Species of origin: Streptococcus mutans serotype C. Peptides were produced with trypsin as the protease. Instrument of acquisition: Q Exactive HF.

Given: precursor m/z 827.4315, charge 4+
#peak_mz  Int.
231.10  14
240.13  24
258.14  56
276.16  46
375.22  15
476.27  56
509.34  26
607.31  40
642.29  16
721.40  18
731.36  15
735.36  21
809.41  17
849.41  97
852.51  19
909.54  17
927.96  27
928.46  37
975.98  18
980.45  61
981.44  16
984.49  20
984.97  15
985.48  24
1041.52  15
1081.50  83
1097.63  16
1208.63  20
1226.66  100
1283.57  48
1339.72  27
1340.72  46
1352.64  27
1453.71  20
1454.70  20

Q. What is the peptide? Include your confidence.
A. KLPAVETLGSTEIIASDKTGTLTMNQMTVEK (high, 99%)

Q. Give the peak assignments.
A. {"ET internal": 231.10, "y2-H2O": 258.14, "y2": 276.16, "y3": 375.22, "y4": 476.27, "b5": 509.34, "y5": 607.31, "y6": 735.36, "y7": 849.41, "b8": 852.51, "b9": 909.54, "y17²⁺": 927.96, "y17²⁺ 13C": 928.46, "y18-NH3²⁺": 975.98, "y8": 980.45, "y18²⁺": 984.49, "y9": 1081.50, "b11": 1097.63, "b12-H2O": 1208.63, "b12": 1226.66, "b13": 1339.72, "y12": 1352.64, "y13": 1453.71, "y13 13C": 1454.70}

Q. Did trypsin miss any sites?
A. 2, located after K1 and K18.

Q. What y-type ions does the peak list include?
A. y2, y3, y4, y5, y6, y7, y8, y9, y12, y13, y17 and y18.

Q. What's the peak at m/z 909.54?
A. The m/z 909.54 peak is b9, meaning the first 9 residues (KLPAVETLG), charge 1+.

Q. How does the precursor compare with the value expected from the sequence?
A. theoretical_mz=827.4347; error=-3.9 ppm.